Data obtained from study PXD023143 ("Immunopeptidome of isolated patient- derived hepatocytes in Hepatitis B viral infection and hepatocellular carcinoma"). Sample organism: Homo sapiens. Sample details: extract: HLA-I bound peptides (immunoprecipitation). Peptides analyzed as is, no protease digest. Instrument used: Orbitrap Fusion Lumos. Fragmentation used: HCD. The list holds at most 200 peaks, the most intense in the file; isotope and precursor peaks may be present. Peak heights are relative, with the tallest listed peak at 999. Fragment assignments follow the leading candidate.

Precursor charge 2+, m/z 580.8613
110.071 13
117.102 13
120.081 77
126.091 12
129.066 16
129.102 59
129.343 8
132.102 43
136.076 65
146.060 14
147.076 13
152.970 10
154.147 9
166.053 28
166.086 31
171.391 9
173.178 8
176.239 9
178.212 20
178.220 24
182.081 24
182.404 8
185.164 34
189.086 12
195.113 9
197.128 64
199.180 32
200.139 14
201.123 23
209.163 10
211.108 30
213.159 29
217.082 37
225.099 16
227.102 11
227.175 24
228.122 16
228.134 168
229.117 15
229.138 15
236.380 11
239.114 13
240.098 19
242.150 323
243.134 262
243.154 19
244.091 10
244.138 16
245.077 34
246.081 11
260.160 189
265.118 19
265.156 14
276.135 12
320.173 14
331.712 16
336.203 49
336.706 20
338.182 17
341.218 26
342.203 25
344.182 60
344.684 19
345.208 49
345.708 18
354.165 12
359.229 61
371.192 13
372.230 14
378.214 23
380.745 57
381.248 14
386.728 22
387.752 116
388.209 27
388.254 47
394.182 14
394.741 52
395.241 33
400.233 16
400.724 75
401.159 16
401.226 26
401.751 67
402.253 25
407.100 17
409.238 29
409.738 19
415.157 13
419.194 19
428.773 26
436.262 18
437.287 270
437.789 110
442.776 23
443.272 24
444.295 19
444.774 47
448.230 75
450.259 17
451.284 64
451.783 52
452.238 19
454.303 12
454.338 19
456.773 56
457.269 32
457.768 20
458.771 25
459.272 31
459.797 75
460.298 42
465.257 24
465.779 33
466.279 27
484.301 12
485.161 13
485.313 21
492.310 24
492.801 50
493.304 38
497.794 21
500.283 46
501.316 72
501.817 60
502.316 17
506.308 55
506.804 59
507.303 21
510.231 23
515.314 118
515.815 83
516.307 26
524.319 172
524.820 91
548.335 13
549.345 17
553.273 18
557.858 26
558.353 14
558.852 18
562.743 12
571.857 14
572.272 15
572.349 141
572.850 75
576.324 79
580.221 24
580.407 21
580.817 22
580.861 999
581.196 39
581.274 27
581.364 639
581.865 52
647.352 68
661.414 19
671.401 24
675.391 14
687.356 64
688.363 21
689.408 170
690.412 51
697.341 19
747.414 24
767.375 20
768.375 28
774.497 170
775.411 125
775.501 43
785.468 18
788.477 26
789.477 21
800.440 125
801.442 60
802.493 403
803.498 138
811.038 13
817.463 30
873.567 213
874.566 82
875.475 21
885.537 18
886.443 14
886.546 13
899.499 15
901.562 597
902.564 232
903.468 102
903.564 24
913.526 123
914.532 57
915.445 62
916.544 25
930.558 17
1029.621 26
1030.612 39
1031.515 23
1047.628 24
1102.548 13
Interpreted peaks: 132.102 y1 +I | 260.160 y2 +Q | 359.229 y3 +V | 320.173 b2 +RY | 448.230 b3 +Q | 576.324 b4 +K | 689.408 b5 +L | 345.208 b5 2+ | 802.493 b6 +I | 401.751 b6 2+ | 901.562 b7 +V | 451.284 b7 2+ | 1029.621 b8 +Q | 515.314 b8 2+ | 242.150 y2-H2O | 243.134 y2-NH3 | 341.218 y3-H2O | 342.203 y3-NH3 | 454.303 y4-H2O | 671.401 b5-H2O | 336.203 b5-H2O 2+ | 785.468 b6-NH3 | 442.776 b7-NH3 2+ | 506.308 b8-H2O 2+ | 506.804 b8-NH3 2+ | 661.414 a5 | 774.497 a6 | 873.567 a7 | 571.857 p-H2O 2+ | 572.349 p-NH3 2+ | 580.861 p 2+ | 454.338 internal-KLIV | 136.076 imm. Y | 243.154 y2-H2O isotope | 244.138 y2-NH3 isotope | 336.706 b5-H2O 2+ isotope | 345.708 b5 2+ isotope | 402.253 b6 2+ isotope | 451.783 b7 2+ isotope | 507.303 b8-NH3 2+ isotope | 515.815 b8 2+ isotope | 572.850 p-NH3 2+ isotope | 581.364 p 2+ isotope | 581.865 p 2+ 2nd isotope | 690.412 b5 isotope | 775.501 a6 isotope | 803.498 b6 isotope | 874.566 a7 isotope | 902.564 b7 isotope | 903.564 b7 2nd isotope
Best candidate: RYQKLIVQI (0.99)
Chemical formula: C54H93N15O13; Monoisotopic mass: 1159.7077 Da; Error: +0.3 ppm; Share of listed intensity explained: 55%; Bond coverage: 7 of 8; From protein: Beta-chimaerin (CHN2, P52757); Residues whose order the peaks leave open: R1-Y2
Further peaks fit a co-eluting peptide: TRLEFQQQL [z=2] - 500.283 b4 | 647.352 b5 | 775.411 b6 | 903.468 b7